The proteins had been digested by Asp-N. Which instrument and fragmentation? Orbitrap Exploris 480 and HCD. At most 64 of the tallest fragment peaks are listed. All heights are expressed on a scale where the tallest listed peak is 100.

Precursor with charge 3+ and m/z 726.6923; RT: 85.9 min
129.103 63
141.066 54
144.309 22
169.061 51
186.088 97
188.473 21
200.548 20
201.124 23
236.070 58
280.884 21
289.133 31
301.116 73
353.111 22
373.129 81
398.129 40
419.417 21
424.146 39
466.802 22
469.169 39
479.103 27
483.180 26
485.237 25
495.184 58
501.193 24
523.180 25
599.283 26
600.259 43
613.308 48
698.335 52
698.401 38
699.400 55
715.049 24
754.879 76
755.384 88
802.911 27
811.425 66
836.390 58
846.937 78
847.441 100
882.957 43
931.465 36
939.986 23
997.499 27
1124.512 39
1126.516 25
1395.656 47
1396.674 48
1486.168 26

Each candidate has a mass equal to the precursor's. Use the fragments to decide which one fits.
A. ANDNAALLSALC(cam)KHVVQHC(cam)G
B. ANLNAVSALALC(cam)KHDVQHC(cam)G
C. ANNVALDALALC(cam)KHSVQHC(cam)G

Candidate A. b and y ions with a match: 13 for A, 5 for B and 7 for C.

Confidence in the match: 0.99
Ion assignments: 847.44 (y_15++ M+1), 186.09 (b_2), 755.38 (y_13++ M+1), 373.13 (y_3), 846.94 (y_15++), 754.88 (y_13++), 301.12 (b_3), 811.43 (y_14++), 236.07 (y_2), 836.39 (y_7), 698.34 (y_12++), 169.06 (b_2-NH3), 1395.66 (y_12), 600.26 (y_5), 398.13 (b_4-NH3), 1124.51 (y_9), 469.17 (b_5-NH3), 289.13 (int C(cam)K), 802.91 (y_14-NH3++), 483.18 (y_4-H2O), 501.19 (y_4), 201.12 (int LS)